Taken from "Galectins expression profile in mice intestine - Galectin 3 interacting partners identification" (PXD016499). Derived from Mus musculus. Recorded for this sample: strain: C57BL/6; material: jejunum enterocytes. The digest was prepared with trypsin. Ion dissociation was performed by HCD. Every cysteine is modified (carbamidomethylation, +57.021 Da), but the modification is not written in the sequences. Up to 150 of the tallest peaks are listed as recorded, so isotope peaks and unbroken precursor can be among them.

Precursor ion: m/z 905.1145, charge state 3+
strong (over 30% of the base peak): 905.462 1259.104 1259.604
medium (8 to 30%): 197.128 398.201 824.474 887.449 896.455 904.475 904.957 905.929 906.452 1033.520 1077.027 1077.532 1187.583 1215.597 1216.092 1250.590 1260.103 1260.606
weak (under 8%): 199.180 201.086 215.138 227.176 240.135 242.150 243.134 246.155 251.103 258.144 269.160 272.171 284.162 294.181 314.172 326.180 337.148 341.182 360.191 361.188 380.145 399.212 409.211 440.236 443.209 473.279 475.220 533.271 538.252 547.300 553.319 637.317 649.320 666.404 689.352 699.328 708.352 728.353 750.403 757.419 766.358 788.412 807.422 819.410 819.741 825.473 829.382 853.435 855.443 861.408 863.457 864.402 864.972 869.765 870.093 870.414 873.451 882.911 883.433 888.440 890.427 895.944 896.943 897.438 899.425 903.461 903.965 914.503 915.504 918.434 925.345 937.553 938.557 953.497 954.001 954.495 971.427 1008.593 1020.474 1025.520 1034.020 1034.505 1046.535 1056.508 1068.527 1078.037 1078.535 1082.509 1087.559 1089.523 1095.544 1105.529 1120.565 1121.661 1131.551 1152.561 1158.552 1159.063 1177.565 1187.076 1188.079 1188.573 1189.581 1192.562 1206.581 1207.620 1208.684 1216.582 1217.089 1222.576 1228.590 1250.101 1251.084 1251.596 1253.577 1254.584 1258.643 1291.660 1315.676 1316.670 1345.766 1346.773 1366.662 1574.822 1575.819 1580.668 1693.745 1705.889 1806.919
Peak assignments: [(197.128, "b2"), (199.180, "internal II-CO"), (215.138, "internal TI"), (227.176, "internal II"), (242.150, "internal AIG"), (246.155, "y2"), (251.103, "internal YS"), (284.162, "b3"), (341.182, "b4"), (398.201, "b5"), (440.236, "y4"), (553.319, "y5"), (666.404, "y6"), (750.403, "y15-H2O++"), (824.474, "y8"), (825.473, "y8 isotope"), (853.435, "y17++"), (899.425, "prec-NH3+++"), (937.553, "y9"), (938.557, "y9 isotope"), (953.497, "y19++"), (954.001, "y19++ isotope"), (954.495, "y19++ 2nd isotope"), (1008.593, "y10"), (1033.520, "y20++"), (1034.020, "y20++ isotope"), (1068.527, "y21-NH3++"), (1077.027, "y21++"), (1077.532, "y21++ isotope"), (1078.037, "y21++ 2nd isotope"), (1078.535, "y21++ 3rd isotope"), (1121.661, "y11"), (1158.552, "y22++"), (1159.063, "y22++ isotope"), (1187.076, "y23++"), (1187.583, "y23++ isotope"), (1188.079, "y23++ 2nd isotope"), (1188.573, "y23++ 3rd isotope"), (1206.581, "y24-H2O++"), (1208.684, "y12"), (1215.597, "y24++"), (1216.092, "y24++ isotope"), (1250.101, "y25-H2O++"), (1250.590, "y25-NH3++"), (1251.084, "y25-NH3++ isotope"), (1251.596, "y25-NH3++ 2nd isotope"), (1259.104, "y25++"), (1259.604, "y25++ isotope"), (1260.103, "y25++ 2nd isotope"), (1260.606, "y25++ 3rd isotope"), (1345.766, "y13"), (1346.773, "y13 isotope"), (1574.822, "y16"), (1575.819, "y16 isotope"), (1705.889, "y17"), (1806.919, "y18")]
Match: (+26)-AVSGGYSCVTMGGDHSLAIGTIIGHAR (prob. 85%)
Intensity explained: 45% | Protein match: Arginase-2, mitochondrial (Arg2, O08691) | Position in protein: 106-132 | Measured neutral mass: 2712.322 Da | Residues whose order the peaks leave open: A1-V2, G12-D14, G20-T21, G24-H25, A26-R27